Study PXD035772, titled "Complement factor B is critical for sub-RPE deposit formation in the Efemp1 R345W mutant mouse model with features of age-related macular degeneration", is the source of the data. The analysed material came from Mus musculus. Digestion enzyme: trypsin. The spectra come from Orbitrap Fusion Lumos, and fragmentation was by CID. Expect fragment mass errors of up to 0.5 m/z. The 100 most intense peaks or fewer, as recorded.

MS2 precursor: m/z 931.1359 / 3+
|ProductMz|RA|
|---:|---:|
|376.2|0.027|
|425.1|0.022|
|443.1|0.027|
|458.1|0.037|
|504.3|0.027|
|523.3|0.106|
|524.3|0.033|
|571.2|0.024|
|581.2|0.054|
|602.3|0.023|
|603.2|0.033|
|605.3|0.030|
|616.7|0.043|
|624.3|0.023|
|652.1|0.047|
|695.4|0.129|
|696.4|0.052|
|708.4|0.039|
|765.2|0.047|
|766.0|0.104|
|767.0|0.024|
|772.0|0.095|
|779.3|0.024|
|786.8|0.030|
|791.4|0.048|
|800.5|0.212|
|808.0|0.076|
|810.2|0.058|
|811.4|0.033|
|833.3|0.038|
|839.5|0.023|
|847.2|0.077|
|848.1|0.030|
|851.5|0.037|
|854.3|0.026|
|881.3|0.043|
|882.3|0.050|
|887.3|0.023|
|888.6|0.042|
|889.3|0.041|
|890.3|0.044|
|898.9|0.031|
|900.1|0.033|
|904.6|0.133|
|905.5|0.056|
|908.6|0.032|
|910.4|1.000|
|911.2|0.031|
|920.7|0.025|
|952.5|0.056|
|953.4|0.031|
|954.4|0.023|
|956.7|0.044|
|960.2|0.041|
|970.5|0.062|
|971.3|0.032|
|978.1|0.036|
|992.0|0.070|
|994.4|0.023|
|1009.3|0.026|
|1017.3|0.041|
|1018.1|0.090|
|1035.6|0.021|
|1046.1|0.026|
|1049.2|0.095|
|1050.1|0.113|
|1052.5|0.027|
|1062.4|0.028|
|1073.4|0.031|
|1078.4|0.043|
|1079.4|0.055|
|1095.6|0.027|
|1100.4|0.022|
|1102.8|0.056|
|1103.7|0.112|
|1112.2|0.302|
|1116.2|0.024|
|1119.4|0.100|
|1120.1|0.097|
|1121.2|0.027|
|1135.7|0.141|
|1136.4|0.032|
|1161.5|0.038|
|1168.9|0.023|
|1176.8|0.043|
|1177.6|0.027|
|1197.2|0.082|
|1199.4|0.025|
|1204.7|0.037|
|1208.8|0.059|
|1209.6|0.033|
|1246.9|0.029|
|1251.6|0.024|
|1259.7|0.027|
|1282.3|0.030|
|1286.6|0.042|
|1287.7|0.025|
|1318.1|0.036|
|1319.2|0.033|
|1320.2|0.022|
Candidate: (tmt)-FPNRLNMEAINYM(ox)AADGDFK(tmt)
P(correct): 98%
Formula: C118[13C]8H193N29[15N]2O36S2
Precursor error: -0.6 ppm
Cleavages seen: 4 of 19
Protein: Galectin-1 (Lgals1, P16045)
Location: 109-128
Taxon: Mus musculus
Neutral mass: 2790.386 Da
Peak annotations: 376.2: y1 | 523.3: y2 | 524.3: y2 isotope | 695.4: y4 | 696.4: y4 isotope | 772.0: y12-H2O 2+ | 839.5: b5-H2O | 952.5: y7 | 953.4: y7 isotope | 1049.2: b16 2+